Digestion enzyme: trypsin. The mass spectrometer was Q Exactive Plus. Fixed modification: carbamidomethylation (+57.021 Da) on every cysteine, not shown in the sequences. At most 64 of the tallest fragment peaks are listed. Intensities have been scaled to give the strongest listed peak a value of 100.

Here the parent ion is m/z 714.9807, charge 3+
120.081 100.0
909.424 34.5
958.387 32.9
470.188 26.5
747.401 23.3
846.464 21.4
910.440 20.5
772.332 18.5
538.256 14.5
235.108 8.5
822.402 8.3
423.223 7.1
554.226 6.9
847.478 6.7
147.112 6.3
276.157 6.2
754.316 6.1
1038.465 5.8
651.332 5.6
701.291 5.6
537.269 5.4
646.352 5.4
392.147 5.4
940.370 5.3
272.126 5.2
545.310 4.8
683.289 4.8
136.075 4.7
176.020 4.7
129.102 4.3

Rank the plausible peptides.
EAHTDFAADFESGNIDFEK
How sure: 99%

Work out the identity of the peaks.
147.112 (y1 +K), 276.157 (y2 +E), 423.223 (y3 +F), 538.256 (y4 +D), 651.332 (y5 +I), 822.402 (y7 +GN), 909.424 (y8 +S), 1038.465 (y9 +E), 554.226 (b5), 701.291 (b6 +F), 772.332 (b7 +A), 958.387 (b9 +AD), 129.102 (y1-H2O), 683.289 (b6-H2O), 754.316 (b7-H2O), 940.370 (b9-H2O), 392.147 (int DFE), 120.081 (immonium F)

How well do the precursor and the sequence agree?
Calculated m/z: 714.9799; error: +1.2 ppm.

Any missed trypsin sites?
None were missed.

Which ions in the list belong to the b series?
b5, b6, b7 and b9.